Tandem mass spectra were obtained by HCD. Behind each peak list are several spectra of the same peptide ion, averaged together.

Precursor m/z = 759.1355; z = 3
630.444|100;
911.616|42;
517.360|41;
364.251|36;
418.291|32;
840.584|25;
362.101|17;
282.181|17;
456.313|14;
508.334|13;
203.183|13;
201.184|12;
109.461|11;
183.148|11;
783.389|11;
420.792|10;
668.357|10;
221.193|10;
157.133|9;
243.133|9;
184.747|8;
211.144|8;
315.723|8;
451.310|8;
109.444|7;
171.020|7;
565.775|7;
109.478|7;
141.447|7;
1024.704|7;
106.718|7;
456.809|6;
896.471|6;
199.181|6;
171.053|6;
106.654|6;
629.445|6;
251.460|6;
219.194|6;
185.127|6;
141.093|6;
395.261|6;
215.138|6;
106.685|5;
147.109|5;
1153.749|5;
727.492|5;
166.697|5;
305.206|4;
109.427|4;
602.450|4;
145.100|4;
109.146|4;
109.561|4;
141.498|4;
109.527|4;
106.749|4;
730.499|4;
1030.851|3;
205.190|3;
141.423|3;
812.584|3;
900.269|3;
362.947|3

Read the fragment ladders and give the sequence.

Precursor m/z = 759.1355, charge = 3+, neutral mass = 2274.385 Da.

The y series is read from the C-terminus and starts from water plus a proton (19.018):
y1 451.310: +432.292 = K(+304.21)
y2 508.334: +57.024 = G
y 668.357: +160.023 = a gap that could be C + G
y 783.389: +115.032 = D
y 896.471: +113.082 = L/I
Beyond the last y ion, up to the whole peptide (MH+): 1378.92 = a gap (residues unknown)

From the N-terminus, the b series, with one proton (1.007) as its origin:
b1 418.291: +417.284 = L/I with the terminal +304.21
b2 517.360: +99.069 = V
b3 630.444: +113.084 = L/I
b4 727.492: +97.048 = P
b5 840.584: +113.092 = L/I
b6 911.616: +71.032 = A
b7 1024.704: +113.088 = L/I
b8 1153.749: +129.045 = E

From b 1153.749, y 896.471 and the neutral mass: 226.18 = possibly L/I + L/I

From these steps alone: (+304.21)-LVLPLALE[226.18]LD[160.023]GK(+304.21). I and L are not distinguished.

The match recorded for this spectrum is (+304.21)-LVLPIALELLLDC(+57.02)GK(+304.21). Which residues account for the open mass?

226.18 Da is LL, whose residues add up to 226.168.
160.023 Da is C(+57.02), whose residues add up to 160.031.
Peptide mass: 2274.385 Da (calculated).

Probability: 99%
Peaks accounted for: y1 = 451.310, y2 = 508.334, y3 = 668.357, y4 = 783.389, y5 = 896.471, b1 = 418.291, b2 = 517.360, b3 = 630.444, b4 = 727.492, b5 = 840.584, b6 = 911.616, b7 = 1024.704, b8 = 1153.749, a3 = 602.450, a5 = 812.584, internal IA-CO = 157.133, internal LP-CO = 183.148, internal IA = 185.127, internal LP = 211.144, internal LE-CO = 215.138, internal LE = 243.133, internal PIA = 282.181, internal LPIA = 395.261, intact tag = 305.206